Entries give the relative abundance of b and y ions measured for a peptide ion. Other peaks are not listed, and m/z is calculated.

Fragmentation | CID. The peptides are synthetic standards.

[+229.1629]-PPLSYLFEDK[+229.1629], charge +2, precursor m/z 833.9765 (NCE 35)
327.2230 1 b1+
376.2757 85 y1+
424.2757 1 b2+
491.3027 21 y2+
537.3598 12 b3+
620.3453 16 y3+
624.3918 20 b4+
670.8686 4 y9++
767.4137 30 y4+
787.4551 21 b5+
880.4977 21 y5+
900.5392 24 b6+
1043.5610 19 y6+
1047.6077 16 b7+
1130.5931 24 y7+
1176.6503 26 b8+
1243.6771 4 y8+
1291.6771 100 b9+
1340.7300 36 y9+

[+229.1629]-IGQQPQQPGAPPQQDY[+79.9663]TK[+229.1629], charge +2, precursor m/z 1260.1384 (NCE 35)
376.2757 3 y1+
477.3234 2 y2+
528.3343 6 b3+
656.3929 27 b4+
720.3531 13 y3+
755.8607 2 y11++
835.3800 5 y4+
881.5042 11 b6+
932.4456 2 y14++
963.4386 2 y5+
1009.5628 69 b7+
1089.0149 1 y17++
1091.4972 2 y6+
1163.6371 11 b9+
1188.5499 45 y7+
1234.6742 100 b10+
1285.6027 77 y8+
1331.7269 11 b11+
1356.6398 5 y9+
1413.6613 11 y10+
1510.7140 50 y11+
1556.8383 3 b13+
1684.8969 4 b14+
1766.8312 4 y13+
1799.9238 10 b15+
1863.8839 16 y14+

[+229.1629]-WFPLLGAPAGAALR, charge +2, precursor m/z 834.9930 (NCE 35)
416.2495 33 b1+
430.2773 2 y4+
563.3179 43 b2+
627.3719 2 y13++
655.3886 14 y7+
660.3707 1 b3+
726.4257 4 y8+
773.4548 11 b4+
783.4471 27 y9+
886.5388 13 b5+
896.5312 10 y10+
943.5603 6 b6+
1009.6153 4 y11+
1014.5974 16 b7+
1106.6681 100 y12+
1182.6873 1 b9+
1239.7087 5 b10+
1253.7365 36 y13+
1310.7458 1 b11+
1381.7830 2 b12+
1494.8671 4 b13+

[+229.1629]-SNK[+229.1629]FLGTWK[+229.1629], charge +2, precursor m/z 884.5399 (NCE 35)
317.2022 3 b1+
376.2757 44 y1+
431.2452 5 b2+
468.2894 2 b4++
524.8314 4 b5++
553.3422 2 b6++
562.3550 45 y2+
603.8660 10 b7++
663.4027 23 y3+
669.4209 8 y7++
696.9056 10 b8++
720.4242 100 y4+
726.4424 25 y8++
788.5031 36 b3+
833.5082 42 y5+
935.5715 43 b4+
980.5767 42 y6+
1048.6555 64 b5+
1105.6770 24 b6+
1206.7247 40 b7+
1337.8346 10 y7+
1392.8040 31 b8+
1451.8774 8 y8+

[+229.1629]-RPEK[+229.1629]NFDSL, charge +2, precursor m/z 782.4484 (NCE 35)
386.2713 4 b1+
485.3159 1 b4++
542.3374 2 b5++
595.2722 2 y5+
612.3667 3 b3+
615.8716 4 b6++
673.3851 100 b7++
716.9011 3 b8++
952.5301 4 y6+
1178.6255 8 y8+

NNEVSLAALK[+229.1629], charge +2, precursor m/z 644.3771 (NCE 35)
229.0931 6 b2+
358.1357 9 b3+
376.2757 100 y1+
416.2787 2 y6++
457.2041 15 b4+
465.8129 1 y7++
489.3598 67 y2+
530.3342 11 y8++
544.2361 6 b5+
560.3969 59 y3+
587.3557 6 y9++
631.4340 49 y4+
657.3203 7 b6+
728.3574 27 b7+
744.5181 10 y5+
799.3945 31 b8+
831.5501 33 y6+
912.4785 57 b9+
930.6185 12 y7+
1059.6611 3 y8+

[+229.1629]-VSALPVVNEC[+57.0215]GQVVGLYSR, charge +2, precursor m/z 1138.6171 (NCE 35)
329.2386 4 b1+
416.2707 10 b2+
425.2143 2 y3+
487.3078 43 b3+
538.2984 1 y4+
595.3198 11 y5+
600.3918 60 b4+
694.3882 6 y6+
697.4446 4 b5+
793.4567 5 y7+
796.5130 14 b6+
838.9249 2 y15++
895.5814 12 b7+
921.5153 2 y8+
978.5367 6 y9+
1009.6243 5 b8+
1138.5674 7 y10+
1267.6100 9 y11+
1298.6976 2 b10+
1355.7190 1 b11+
1381.6528 29 y12+
1480.7213 18 y13+
1483.7776 5 b12+
1579.7897 5 y14+
1582.8461 6 b13+
1676.8424 100 y15+
1681.9144 7 b14+
1738.9359 1 b15+
1789.9265 12 y16+
1852.0200 2 b16+
1860.9636 5 y17+
1947.9957 16 y18+

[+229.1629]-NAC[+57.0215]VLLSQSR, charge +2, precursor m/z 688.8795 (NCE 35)
262.1510 3 y2+
295.6665 1 y5++
344.2131 34 b1+
390.2096 5 y3+
415.2502 20 b2+
477.2416 24 y4+
575.2809 42 b3+
590.3256 23 y5+
674.3493 44 b4+
703.4097 34 y6+
787.4333 100 b5+
802.4781 25 y7+
900.5175 72 b6+
962.5088 43 y8+
987.5494 23 b7+
1033.5459 50 y9+
1115.6080 9 b8+
1202.6400 16 b9+

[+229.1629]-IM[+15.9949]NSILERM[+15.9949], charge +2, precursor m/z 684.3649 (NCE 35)
322.1544 14 y2+
343.2543 14 b1+
601.8419 100 b8++
677.3651 14 y5+
804.4487 21 b5+
917.5328 21 b6+
1025.4755 14 y8+
1046.5753 36 b7+

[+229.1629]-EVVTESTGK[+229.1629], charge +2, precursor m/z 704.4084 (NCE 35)
359.2128 67 b1+
376.2757 43 y1+
433.2972 29 y2+
458.2812 67 b2+
534.3448 24 y3+
557.3496 86 b3+
621.3769 76 y4+
658.3973 48 b4+
750.4195 19 y5+
787.4399 52 b5+
851.4672 100 y6+
874.4719 14 b6+
950.5356 67 y7+
975.5196 10 b7+
1032.5410 10 b8+
1049.6040 38 y8+

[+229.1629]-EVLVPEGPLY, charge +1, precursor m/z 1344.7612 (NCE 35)
449.2395 1 y4+
458.2812 14 b2+
571.3653 40 b3+
670.4337 100 b4+
675.3348 22 y6+
767.4865 1 b5+
774.4033 4 y7+
896.5291 17 b6+
953.5505 9 b7+
1163.6874 12 b9+